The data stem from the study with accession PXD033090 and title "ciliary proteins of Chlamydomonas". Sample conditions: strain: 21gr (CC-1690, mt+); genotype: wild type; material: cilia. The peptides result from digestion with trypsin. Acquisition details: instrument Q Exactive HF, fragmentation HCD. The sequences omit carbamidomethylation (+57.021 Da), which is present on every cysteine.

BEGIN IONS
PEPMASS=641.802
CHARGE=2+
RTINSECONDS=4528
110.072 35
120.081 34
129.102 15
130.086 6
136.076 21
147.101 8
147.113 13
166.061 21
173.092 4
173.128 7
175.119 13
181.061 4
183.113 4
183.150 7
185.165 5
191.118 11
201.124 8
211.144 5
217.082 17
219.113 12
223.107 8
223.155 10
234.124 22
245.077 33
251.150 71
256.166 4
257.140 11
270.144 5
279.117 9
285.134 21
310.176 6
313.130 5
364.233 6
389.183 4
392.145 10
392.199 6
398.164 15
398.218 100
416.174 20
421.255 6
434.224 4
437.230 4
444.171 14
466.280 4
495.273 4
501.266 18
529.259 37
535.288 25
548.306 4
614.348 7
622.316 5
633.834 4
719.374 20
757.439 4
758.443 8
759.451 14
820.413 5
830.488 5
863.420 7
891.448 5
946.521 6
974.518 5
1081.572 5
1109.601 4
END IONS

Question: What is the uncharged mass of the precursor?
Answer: Computed: 1281.589 Da. Method: (m/z − 1.00728) × 2.

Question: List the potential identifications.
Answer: DEFATPSPGSFK [99%]

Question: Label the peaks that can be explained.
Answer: Imm-F = 120.081, b2 = 245.077, y5 = 535.288, y7 = 719.374, a2 = 217.082, y1-H2O = 129.102, y1 = 147.113, b3 = 392.145, y1-NH3 = 130.086, ATP internal = 270.144, y8 = 820.413, y9 = 891.448, y6 = 622.316, PGSF internal = 389.183, y9-H2O²⁺ = 437.230

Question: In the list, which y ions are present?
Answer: y1, y5, y6, y7, y8 and y9.

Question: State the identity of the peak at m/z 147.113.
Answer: The peak at m/z 147.113 comes from y1, that is, the last residue (K), charge 1+.

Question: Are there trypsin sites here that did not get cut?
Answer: Zero missed sites.

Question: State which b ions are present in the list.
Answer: b2 and b3.